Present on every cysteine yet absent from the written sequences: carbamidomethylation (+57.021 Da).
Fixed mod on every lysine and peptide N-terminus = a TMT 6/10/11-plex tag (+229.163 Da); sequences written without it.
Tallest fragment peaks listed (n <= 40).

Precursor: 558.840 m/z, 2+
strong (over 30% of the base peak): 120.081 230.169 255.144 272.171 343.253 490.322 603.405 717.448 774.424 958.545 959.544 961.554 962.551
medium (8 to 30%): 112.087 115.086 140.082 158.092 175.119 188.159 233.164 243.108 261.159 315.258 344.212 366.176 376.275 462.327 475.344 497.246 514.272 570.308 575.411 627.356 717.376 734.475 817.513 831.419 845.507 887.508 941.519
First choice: LFINQPR
Confidence: firm, 99%
Modified residues: only the fixed ones; Molecular formula: C49[13C]4H86N13[15N]O12; Intensity explained: 61%; Cleavages seen: 6 of 6; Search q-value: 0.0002; Taxon: Drosophila melanogaster; Residues the ladder does not order: none
Fragment matches: Imm-R-NH3 = 112.087 | Imm-F = 120.081 | y1-NH3 = 158.092 | y1 = 175.119 | intact tag = 230.169 | int FI-CO = 233.164 | int NQ = 243.108 | y2-NH3 = 255.144 | int FI = 261.159 | y2 = 272.171 | a1 = 315.258 | b1 = 343.253 | a2 = 462.327 | b2 = 490.322 | y4-NH3 = 497.246 | y4 = 514.272 | a3 = 575.411 | b3 = 603.405 | y5 = 627.356 | b4 = 717.448 | y6 = 774.424 | a5 = 817.513 | b5 = 845.507

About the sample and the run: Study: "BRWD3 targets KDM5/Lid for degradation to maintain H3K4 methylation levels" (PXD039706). The sample originates from Drosophila melanogaster. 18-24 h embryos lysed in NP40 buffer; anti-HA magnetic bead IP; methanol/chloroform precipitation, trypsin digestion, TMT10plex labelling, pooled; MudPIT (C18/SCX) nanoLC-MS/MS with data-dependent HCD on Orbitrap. Conditions of this sample: material: embryos; time: 18-24 h after egg laying; extract: anti-HA immunoprecipitation; mixed conditions: BRWD3-HA IP and Oregon-R control IP, 3 replicates each. Proteolysis: trypsin. Setup: Orbitrap Fusion, HCD.